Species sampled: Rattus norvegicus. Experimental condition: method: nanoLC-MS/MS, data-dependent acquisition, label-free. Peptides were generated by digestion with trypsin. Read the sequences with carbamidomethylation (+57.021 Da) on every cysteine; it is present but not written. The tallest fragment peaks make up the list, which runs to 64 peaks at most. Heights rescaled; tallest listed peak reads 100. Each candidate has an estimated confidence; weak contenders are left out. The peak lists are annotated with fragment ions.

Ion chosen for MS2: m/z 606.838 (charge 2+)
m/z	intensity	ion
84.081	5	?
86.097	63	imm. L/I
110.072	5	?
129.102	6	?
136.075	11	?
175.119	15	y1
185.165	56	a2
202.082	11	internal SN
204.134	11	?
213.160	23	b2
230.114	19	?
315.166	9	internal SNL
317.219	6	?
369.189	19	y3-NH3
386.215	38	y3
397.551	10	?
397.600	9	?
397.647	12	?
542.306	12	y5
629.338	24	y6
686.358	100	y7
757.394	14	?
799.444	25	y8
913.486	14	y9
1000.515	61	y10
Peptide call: LVSNLGSGVPNR
Confidence in the match: near certain
Mods: none | Elemental formula: C51H89N17O17 | Share of listed intensity explained: 81% | Backbone bonds with an ion: 8 of 11 | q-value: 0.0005